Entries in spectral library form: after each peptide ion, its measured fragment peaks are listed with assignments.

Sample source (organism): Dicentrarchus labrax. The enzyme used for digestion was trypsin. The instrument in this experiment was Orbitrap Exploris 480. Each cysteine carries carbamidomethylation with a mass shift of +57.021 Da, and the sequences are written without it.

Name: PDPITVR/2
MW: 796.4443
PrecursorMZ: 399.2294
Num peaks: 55
120.0807 109
129.1020 55
130.0659 11
130.0859 28
136.0755 67
141.1019 35
147.1129 43
157.1333 69
158.0923 13 y1-NH3
159.0916 11
167.0812 22
173.0923 11
173.1280 48 internal TV-CO
175.1189 99 y1
178.0495 31
183.1129 10 internal TV-H2O
183.1490 133 internal PI-CO
185.0918 371 a2
185.1272 19
199.1803 23
201.1230 42 internal TV
207.1124 20
211.1440 48 internal PI
213.0867 290 b2
219.1486 14
227.1762 12
229.1178 19
235.1077 20
251.1498 34
252.1083 11
263.1025 18
274.1873 15 y2
284.1846 18 y5-H2O²⁺
293.1891 309 y5²⁺
294.1872 17
310.2125 15
312.1919 25 internal PIT
324.1536 18
333.1872 18
342.6945 14
358.2089 23 y3-NH3
365.1928 17
375.2345 196 y3
488.3186 125 y4
503.2950 11
504.2993 20
522.2999 11
541.3462 16
567.3588 14 y5-H2O
568.3484 35 y5-NH3
572.3516 19
585.3712 999 y5
615.2887 12
685.3160 12
700.3978 164 y6
Conf.: 0.99

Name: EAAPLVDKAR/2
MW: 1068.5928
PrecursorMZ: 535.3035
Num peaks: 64
120.0807 56
129.1021 198
130.0862 36
136.0756 131
141.1021 48 internal AP-CO
147.1127 43
155.0814 88
169.0971 52 internal AP
173.0920 229 a2
173.1278 16
175.1189 123 y1
183.0764 154 b2-H2O
183.1491 296 internal PL-CO
193.0603 18
201.0869 444 b2
201.1213 33
210.0864 16
211.1440 193 internal PL
226.1185 83
229.1169 14
232.0750 34
246.1560 47 y2
254.1134 49 b3-H2O
272.1242 68 b3
275.2072 15
281.0498 16
282.1804 25 internal APL
294.1090 34
294.6780 14 y5²⁺
299.0614 45
310.2125 37 internal PLV
323.1713 20
351.1653 59 b4-H2O
351.2187 61 y6²⁺
374.2504 234 y3
390.7383 18 y7-H2O²⁺
399.7449 999 y7²⁺
415.0354 20
425.2391 52 internal PLVD
435.2635 216 y8²⁺
438.1989 21
464.2496 27 b5-H2O
470.7848 21 y9²⁺
472.2509 18 y4-NH3
489.2778 291 y4
526.2986 129 prec-H2O²⁺
544.3904 16
551.2850 19
553.3405 14
571.3237 17 y5-NH3
576.2880 36
588.3463 536 y5
624.3713 16 internal PLVDKA
636.2976 17
675.3587 33
701.4305 322 y6
714.4926 19
781.4579 45 y7-NH3
798.4832 994 y7
801.5018 14
838.4177 53
869.5203 163 y8
877.5543 17
940.5659 24 y9
Conf.: 0.99

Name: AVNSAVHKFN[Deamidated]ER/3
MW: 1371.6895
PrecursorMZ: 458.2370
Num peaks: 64
129.1022 362
130.0862 50
133.0429 133
136.0756 43
143.1179 999 a2
145.0972 96
147.1128 114
159.1125 62
171.1128 224 b2
173.0922 43
174.0870 33 internal NS-CO
175.0718 38
175.1189 176 y1
187.1077 49
202.0823 155 internal NS
215.1396 43
239.1150 37
245.1238 35
266.1605 66 internal HK
273.1190 139 internal NSA
304.1614 511 y2
330.6870 65
356.1659 55
361.6647 50
364.7054 78
372.1880 58 b4
373.1720 51
381.1765 47
392.2048 96
416.2091 152 y6²⁺
422.1783 55
425.6729 50
433.1678 34
440.2513 42
441.6810 144
449.2278 76
465.7407 43 y7²⁺
466.2491 34
475.7737 41
498.2240 82
501.2607 75 y8²⁺
507.1839 33
509.2484 41
528.2569 46 internal HKFN[Deamidated]
544.7780 130 y9²⁺
553.7388 95
562.7416 66
566.2568 124 y4
592.7943 46 y10-H2O²⁺
593.2893 129 y10-NH3²⁺
594.2253 149
601.8002 445 y10²⁺
637.3447 52
642.7526 64
651.3336 35 y11²⁺
660.3697 77
694.3517 195 y5
722.3245 102
731.4038 59
830.4219 34
831.4118 286 y6
882.3748 64
899.4367 104
930.4825 81 y7
Conf.: 0.99

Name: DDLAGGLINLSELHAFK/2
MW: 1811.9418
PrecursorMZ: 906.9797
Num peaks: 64
120.0807 144 Imm-F
129.1023 237 y1-H2O
130.0861 121 y1-NH3
136.0758 210
147.1129 229 y1
175.1193 66
185.1287 67 internal LA
187.1439 76
201.1233 70 internal LS
203.0661 81 a2
209.1039 81 internal HA
228.1344 188 internal IN
231.0614 352 b2
260.1964 73
271.1769 134
294.1818 173 y2
299.1722 155 internal LAGG
316.1505 189 a3
328.1497 68
341.1459 77
341.2216 68 internal LIN
344.1455 827 b3
365.2191 213 y3
384.2614 66
398.1300 109
412.1962 69
415.1819 192 b4
444.2086 66 a5
472.2009 67 b5
483.2352 114
501.2292 85 a6
502.2794 397 y4
511.2142 202 b6-H2O
529.2255 385 b6
538.2622 70
597.2869 79
614.3157 166 a7
615.3643 206 y5
624.2999 127 b7-H2O
642.3084 310 b7
694.3520 106
700.3900 79
735.4160 73 y14²⁺
744.4058 139 y6
755.3958 71 b8
765.3890 127
807.4406 69
831.4369 565 y7
878.4767 105
912.4571 80
944.5226 280 y8
1025.5420 91
1034.5656 90
1041.5372 113 y9-NH3
1058.5642 999 y9
1105.6055 140
1171.6490 790 y10
1182.6136 81
1252.6676 73
1284.7307 181 y11
1341.7542 293 y12
1381.7573 86 y13-NH3
1398.7773 811 y13
1469.8165 291 y14
Conf.: 0.99